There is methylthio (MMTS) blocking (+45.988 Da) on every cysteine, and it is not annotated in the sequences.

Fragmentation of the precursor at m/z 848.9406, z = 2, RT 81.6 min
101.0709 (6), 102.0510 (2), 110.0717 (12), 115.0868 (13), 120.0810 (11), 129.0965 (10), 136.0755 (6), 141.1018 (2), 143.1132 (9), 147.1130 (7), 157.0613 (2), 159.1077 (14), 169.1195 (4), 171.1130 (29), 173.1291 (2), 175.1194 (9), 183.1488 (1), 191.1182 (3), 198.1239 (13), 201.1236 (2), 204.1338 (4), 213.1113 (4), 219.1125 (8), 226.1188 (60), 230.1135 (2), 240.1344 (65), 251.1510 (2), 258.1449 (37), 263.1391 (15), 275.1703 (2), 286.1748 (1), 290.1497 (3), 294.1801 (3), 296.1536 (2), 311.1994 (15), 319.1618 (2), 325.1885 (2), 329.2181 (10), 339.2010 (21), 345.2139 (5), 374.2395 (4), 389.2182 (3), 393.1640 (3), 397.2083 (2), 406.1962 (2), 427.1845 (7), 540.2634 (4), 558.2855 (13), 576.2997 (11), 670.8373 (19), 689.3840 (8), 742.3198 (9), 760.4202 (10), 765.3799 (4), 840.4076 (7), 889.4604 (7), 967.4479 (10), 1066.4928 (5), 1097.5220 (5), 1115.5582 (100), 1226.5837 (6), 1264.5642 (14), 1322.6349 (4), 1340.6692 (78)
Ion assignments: 147.1130 (y1) | 275.1703 (y2) | 374.2395 (y3) | 576.2997 (y5) | 689.3840 (y6) | 760.4202 (y7) | 889.4604 (y8) | 1115.5582 (y10) | 558.2855 (y10(2+)) | 1340.6692 (y12) | 670.8373 (y12(2+)) | 171.1130 (b2) | 258.1449 (b3) | 1226.5837 (y11-NH3) | 240.1344 (b3-H2O) | 339.2010 (b4-H2O) | 173.1291 (int. LS-CO) | 198.1239 (int. PQ-CO) | 201.1236 (int. LS) | 226.1188 (int. PQ) | 325.1885 (int. VPQ) | 427.1845 (int. PEEA) | 540.2634 (int. PEEAL) | 101.0709 (imm. Q)
Top candidate: VASVPQPEEALSDVQK
Assignment confidence: confident, 99%
Intensity explained: 68%; Cleavages seen: 11 of 15; Neutral mass: 1695.867 Da; Residues the ladder does not order: V1-A2, P5-Q6, P7-E8, S12-D13

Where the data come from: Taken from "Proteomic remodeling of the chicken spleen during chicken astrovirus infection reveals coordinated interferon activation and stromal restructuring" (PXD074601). Species of origin: Gallus gallus. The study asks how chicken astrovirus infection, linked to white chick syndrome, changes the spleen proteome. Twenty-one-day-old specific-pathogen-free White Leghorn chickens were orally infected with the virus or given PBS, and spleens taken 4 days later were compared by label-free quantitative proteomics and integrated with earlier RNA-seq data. Sample conditions: strain: specific-pathogen-free White Leghorn; material: spleen; time: 4 days post-infection. Digestion of the proteins employed trypsin. Instrument: Q Exactive.